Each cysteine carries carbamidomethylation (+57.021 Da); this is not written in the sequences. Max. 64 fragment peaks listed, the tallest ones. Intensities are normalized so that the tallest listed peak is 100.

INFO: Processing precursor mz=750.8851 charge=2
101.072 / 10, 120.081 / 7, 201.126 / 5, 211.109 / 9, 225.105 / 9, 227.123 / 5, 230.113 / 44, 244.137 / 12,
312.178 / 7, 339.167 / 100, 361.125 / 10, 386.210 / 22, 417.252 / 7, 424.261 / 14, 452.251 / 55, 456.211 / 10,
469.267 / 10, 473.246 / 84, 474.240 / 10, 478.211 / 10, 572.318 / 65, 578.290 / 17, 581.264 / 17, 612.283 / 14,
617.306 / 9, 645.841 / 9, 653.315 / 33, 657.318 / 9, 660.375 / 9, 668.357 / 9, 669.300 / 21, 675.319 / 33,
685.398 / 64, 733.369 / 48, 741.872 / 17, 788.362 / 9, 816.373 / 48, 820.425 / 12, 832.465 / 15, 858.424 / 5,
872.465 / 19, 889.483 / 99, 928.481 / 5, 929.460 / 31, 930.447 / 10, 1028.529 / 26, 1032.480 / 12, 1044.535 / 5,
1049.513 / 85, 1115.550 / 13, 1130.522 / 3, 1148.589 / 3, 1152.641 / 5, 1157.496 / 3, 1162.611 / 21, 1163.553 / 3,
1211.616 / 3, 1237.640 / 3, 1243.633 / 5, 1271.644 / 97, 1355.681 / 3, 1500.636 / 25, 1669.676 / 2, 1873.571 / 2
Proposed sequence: [-17.0265]-QVQICGFLVSRPN
How sure: very strong
Other candidates: none
Precursor error: +0.1 ppm
Backbone bonds with an ion: 10 of 12
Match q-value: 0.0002
Observed mass: 1499.756 Da
Peaks accounted for:
101.072 / 10 = immonium Q, 120.081 / 7 = immonium F, 201.126 / 5 = unassigned, 211.109 / 9 = b2, 225.105 / 9 = unassigned, 227.123 / 5 = unassigned, 230.113 / 44 = y2, 244.137 / 12 = unassigned,
312.178 / 7 = unassigned, 339.167 / 100 = b3, 361.125 / 10 = unassigned, 386.210 / 22 = y3, 417.252 / 7 = internal-GFLV, 424.261 / 14 = unassigned, 452.251 / 55 = b4, 456.211 / 10 = y4-NH3,
469.267 / 10 = unassigned, 473.246 / 84 = y4, 474.240 / 10 = unassigned, 478.211 / 10 = internal-ICGF, 572.318 / 65 = y5, 578.290 / 17 = unassigned, 581.264 / 17 = unassigned, 612.283 / 14 = b5,
617.306 / 9 = unassigned, 645.841 / 9 = y11²⁺, 653.315 / 33 = unassigned, 657.318 / 9 = unassigned, 660.375 / 9 = unassigned, 668.357 / 9 = unassigned, 669.300 / 21 = b6, 675.319 / 33 = unassigned,
685.398 / 64 = y6, 733.369 / 48 = unassigned, 741.872 / 17 = p-H2O²⁺, 788.362 / 9 = unassigned, 816.373 / 48 = b7, 820.425 / 12 = unassigned, 832.465 / 15 = y7, 858.424 / 5 = unassigned,
872.465 / 19 = y8-NH3, 889.483 / 99 = y8, 928.481 / 5 = unassigned, 929.460 / 31 = b8, 930.447 / 10 = unassigned, 1028.529 / 26 = b9, 1032.480 / 12 = y9-NH3, 1044.535 / 5 = unassigned,
1049.513 / 85 = y9, 1115.550 / 13 = b10, 1130.522 / 3 = unassigned, 1148.589 / 3 = unassigned, 1152.641 / 5 = unassigned, 1157.496 / 3 = unassigned, 1162.611 / 21 = y10, 1163.553 / 3 = unassigned,
1211.616 / 3 = unassigned, 1237.640 / 3 = unassigned, 1243.633 / 5 = unassigned, 1271.644 / 97 = b11, 1355.681 / 3 = unassigned, 1500.636 / 25 = unassigned, 1669.676 / 2 = unassigned, 1873.571 / 2 = unassigned

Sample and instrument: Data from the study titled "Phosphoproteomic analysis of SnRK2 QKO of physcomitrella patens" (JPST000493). Proteins were subjected to digestion with trypsin. Instrument = TripleTOF 5600.